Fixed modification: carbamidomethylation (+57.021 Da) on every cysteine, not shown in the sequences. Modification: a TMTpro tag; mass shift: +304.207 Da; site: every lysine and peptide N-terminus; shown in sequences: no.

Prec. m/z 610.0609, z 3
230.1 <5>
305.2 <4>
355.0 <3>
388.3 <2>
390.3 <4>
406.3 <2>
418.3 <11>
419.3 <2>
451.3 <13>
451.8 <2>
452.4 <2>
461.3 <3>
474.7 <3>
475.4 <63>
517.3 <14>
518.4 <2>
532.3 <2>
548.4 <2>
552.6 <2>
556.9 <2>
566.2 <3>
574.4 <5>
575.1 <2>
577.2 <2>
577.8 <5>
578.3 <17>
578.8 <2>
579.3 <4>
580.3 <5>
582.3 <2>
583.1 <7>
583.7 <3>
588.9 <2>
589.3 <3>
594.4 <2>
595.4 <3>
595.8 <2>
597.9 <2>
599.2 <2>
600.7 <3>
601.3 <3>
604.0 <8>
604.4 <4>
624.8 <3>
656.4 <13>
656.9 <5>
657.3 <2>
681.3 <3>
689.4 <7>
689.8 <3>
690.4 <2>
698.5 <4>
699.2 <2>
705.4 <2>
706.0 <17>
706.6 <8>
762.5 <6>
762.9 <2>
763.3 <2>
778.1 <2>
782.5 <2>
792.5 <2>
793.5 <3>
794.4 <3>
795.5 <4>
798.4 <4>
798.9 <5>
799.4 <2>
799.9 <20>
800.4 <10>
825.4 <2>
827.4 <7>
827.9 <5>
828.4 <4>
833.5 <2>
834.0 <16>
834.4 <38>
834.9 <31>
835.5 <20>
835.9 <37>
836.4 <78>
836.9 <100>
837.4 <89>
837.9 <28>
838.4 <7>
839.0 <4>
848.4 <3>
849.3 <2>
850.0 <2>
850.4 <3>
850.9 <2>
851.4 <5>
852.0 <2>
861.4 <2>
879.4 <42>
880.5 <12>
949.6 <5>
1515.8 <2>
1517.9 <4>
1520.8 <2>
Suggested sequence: LVKPTTEK
Estimated confidence: 0.99
Modifications: only the fixed ones; Calculated monoisotopic mass: 1827.1651 Da; Precursor error: -2.3 ppm; Matched intensity: 24%; Cleavages seen: 7 of 7; Stretches of unproven order: none
Peak labels: 475.4 -> b3(2+), 879.4 -> y5, 706.0 -> y7(2+), 517.3 -> b2, 451.3 -> y1, 656.4 -> y6(2+), 880.5 -> y5 13C, 418.3 -> b1, 689.4 -> b7(2+), 949.6 -> b3, 580.3 -> y2, 574.4 -> b5(2+), 390.3 -> a1, 681.3 -> y3, 419.3 -> b1 13C, 782.5 -> y4, 518.4 -> b2 13C

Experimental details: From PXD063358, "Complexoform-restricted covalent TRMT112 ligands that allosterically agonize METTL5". The sample under study is from Homo sapiens. Recorded for this sample: strain: Ramos; material: cells; extract: streptavidin enrichment of probe-labelled proteins (protein-directed ABPP); method: TMT multiplex, MS3, Orbitrap; multiplexed conditions: DMSO or competitors FWG-1A, FWG-1B, FWG-2A, FWG-2B (50 µM, 3 h) followed by alkyne probes FWG-3A, FWG-3B, FWG-4A, FWG-4B (10 µM, 1 h); fraction: 10. Digestion protease: trypsin. The data were collected using CID fragmentation. Low-resolution MS/MS; allow 0.5 m/z on fragment masses.